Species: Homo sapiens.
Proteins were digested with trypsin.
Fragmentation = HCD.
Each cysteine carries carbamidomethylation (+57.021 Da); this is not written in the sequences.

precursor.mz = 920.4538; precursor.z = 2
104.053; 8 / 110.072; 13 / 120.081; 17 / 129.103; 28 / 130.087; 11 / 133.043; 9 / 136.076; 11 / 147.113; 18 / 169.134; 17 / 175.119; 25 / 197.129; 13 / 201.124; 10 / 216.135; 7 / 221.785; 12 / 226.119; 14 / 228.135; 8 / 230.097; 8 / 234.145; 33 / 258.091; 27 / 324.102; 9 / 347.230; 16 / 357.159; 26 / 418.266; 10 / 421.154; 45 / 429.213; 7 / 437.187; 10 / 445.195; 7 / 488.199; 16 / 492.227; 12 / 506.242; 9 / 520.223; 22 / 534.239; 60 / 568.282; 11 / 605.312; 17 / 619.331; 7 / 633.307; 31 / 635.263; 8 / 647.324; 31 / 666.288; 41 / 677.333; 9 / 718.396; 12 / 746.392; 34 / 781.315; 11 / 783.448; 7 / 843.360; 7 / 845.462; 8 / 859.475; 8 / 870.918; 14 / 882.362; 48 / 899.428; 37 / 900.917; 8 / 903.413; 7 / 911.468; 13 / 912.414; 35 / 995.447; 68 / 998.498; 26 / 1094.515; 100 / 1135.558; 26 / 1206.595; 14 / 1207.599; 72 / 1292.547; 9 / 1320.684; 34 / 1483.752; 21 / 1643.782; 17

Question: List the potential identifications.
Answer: VPCYLIVLTDGMSTDR (99%)

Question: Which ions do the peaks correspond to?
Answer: 104.05 [immonium M], 133.04 [immonium C(cam)], 136.08 [immonium Y], 169.13 [a2+], 175.12 [y1+], 197.13 [b2+], 230.10 [internal-PC-CO], 258.09 [internal-PC], 324.10 [internal-CY], 357.16 [b3+], 421.15 [internal-PCY], 437.19 [internal-CYL], 492.23 [a4+], 520.22 [b4+], 534.24 [internal-PCYL], 605.31 [a5+], 633.31 [b5+], 647.32 [internal-PCYLI], 666.29 [y6+], 718.40 [a6+], 746.39 [b6+], 781.32 [y7+], 845.46 [b7+], 870.92 [y15++], 882.36 [y8+], 995.45 [y9+], 1094.52 [y10+], 1207.60 [y11+], 1320.68 [y12+], 1483.75 [y13+], 1643.78 [y14+]

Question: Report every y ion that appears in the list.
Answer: y1, y6, y7, y8, y9, y10, y11, y12, y13, y14 and y15.